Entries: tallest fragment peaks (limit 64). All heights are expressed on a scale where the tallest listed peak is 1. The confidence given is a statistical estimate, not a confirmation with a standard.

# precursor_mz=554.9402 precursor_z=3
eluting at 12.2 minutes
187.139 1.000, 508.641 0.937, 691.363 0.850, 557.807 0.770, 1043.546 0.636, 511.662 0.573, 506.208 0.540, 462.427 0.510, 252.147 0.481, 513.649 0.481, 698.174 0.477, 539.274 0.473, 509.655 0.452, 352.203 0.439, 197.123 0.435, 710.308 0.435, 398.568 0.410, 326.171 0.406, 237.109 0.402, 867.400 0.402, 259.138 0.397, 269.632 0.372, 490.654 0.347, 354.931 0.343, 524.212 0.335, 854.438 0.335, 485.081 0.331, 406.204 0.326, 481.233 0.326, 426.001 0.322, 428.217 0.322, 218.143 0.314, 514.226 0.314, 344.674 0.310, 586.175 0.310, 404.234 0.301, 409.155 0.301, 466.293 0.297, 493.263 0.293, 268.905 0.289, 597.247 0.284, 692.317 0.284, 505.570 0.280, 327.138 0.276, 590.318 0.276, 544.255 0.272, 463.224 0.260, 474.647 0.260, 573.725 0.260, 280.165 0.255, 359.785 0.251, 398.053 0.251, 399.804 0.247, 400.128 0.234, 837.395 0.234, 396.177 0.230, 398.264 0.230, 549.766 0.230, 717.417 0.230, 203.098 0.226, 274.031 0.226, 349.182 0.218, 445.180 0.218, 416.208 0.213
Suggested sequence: LHTEGDGVYTLNSEK
Assignment confidence: good, 90%
Mods: none | Elemental formula: C71H111N19O27 | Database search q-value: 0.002 | Precursor neutral mass: 1661.799 Da | Order not shown by the fragments: L1-T3, D6-G7, L11-K15
Matched peaks:
b5(2+)	269.632
b3	352.203
b4-H2O	463.224
b4	481.233
y5	590.318
y6	691.363
b7	710.308
y7-NH3	837.395
y7	854.438

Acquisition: The sample: organism: Canis lupus familiaris; material: serum. Proteolysis: trypsin.